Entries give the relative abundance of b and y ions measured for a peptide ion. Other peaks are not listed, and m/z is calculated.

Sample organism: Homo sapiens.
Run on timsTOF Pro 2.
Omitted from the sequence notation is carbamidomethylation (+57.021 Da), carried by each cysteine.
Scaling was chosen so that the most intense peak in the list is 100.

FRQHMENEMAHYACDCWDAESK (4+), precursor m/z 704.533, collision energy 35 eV
234.145 100 y2
275.129 12 y5++
350.671 99 b5++
363.187 42 y3
415.192 43 b6++
432.235 62 b3
434.225 59 y4
448.184 78 y7++
472.214 51 b7++
536.735 39 b8++
549.251 64 y5
569.294 60 b4
602.255 74 b9++
637.774 99 b10++
700.335 41 b5
702.763 41 y11++
706.303 40 b11++
735.331 38 y6
787.835 72 b12++
823.354 49 b13++
872.332 42 y14++
895.361 30 y7
903.369 33 b14++
936.853 67 y15++
960.882 76 b15++
1010.388 38 y8
1040.898 45 b16++
1058.396 49 y17++
1123.916 51 y18++
1170.419 6 y9
1191.451 40 b18++
1226.969 47 b19++
1241.456 27 y10
1274.541 25 b10
1404.520 40 y11
1541.578 34 y12

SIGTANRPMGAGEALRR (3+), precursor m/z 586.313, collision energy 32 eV
258.174 69 y4++
386.725 100 y7++
480.756 67 y9++
529.282 64 y10++
544.273 74 b6
644.384 60 y5
664.354 68 y12++
699.873 73 y13++
700.374 98 b7
701.405 73 y6
750.397 67 y14++
778.907 64 y15++
791.910 71 b16++
829.464 24 y8
835.449 51 y16++
1057.557 16 y10

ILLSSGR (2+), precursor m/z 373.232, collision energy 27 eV
319.172 16 y3
340.259 14 b3
406.204 20 y4
519.289 100 y5
632.373 20 y6

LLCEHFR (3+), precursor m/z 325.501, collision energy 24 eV
322.187 78 y2
374.663 82 y5++
431.205 47 y6++
459.246 36 y3
588.289 42 y4
748.320 100 y5

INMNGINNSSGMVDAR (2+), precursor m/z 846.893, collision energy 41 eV
228.134 77 b2
359.175 47 b3
361.183 80 y3
460.251 59 y4
591.292 60 y5
648.313 41 y6
735.345 100 y7
822.377 43 y8
936.420 63 y9
958.441 30 b9
1050.463 44 y10
1102.495 63 b11
1163.547 37 y11
1220.569 18 y12

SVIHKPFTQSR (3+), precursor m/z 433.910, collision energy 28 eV
491.257 36 y4
500.770 58 y8++
557.312 78 y9++
563.306 48 b10++
638.326 89 y5
735.378 100 y6
863.473 38 y7